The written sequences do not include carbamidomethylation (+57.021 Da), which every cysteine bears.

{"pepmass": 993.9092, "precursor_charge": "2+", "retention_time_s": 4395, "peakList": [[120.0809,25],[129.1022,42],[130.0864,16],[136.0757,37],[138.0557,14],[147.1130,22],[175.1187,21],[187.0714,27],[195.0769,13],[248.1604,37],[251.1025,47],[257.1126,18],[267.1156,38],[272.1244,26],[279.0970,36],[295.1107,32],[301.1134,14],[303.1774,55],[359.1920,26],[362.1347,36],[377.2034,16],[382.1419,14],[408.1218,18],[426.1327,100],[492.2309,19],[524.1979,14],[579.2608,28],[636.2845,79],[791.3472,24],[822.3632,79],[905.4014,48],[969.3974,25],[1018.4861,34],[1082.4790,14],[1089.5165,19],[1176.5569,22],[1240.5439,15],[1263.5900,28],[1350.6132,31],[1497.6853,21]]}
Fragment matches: 120.08 is immonium F | 129.10 is y1-H2O | 130.09 is y1-NH3 | 136.08 is immonium Y | 147.11 is y1 | 248.16 is y2 | 251.10 is a2 | 267.12 is int(M(ox)F-CO) | 279.10 is b2 | 295.11 is int(M(ox)F) | 359.19 is y3-H2O | 362.13 is b3-CH4SO | 377.20 is y3 | 382.14 is int(M(ox)FS) | 408.12 is b3-H2O | 426.13 is b3 | 492.23 is y4 | 579.26 is y5 | 636.28 is y6 | 822.36 is y7 | 905.40 is y8-CH4SO | 969.40 is y8 | 1018.49 is y9-CH4SO | 1082.48 is y9 | 1089.52 is y10-CH4SO | 1176.56 is y11-CH4SO | 1240.54 is y11 | 1263.59 is y12-CH4SO | 1350.61 is y13-CH4SO | 1497.69 is y14-CH4SO
Call: DYM(ox)FSSSALM(ox)WGSDETK [secure, 99%]
Mods: oxidation on M3 and oxidation on M10; Precursor mass error: +0.8 ppm; Backbone bonds with an ion: 12 of 16; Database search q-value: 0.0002

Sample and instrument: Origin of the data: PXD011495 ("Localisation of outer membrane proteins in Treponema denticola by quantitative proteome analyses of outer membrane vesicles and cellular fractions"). The sample is from Treponema denticola ATCC 35405. Conditions of this sample: strain: ATCC 35405. The proteins underwent trypsin digestion. Acquisition was done on Q Exactive.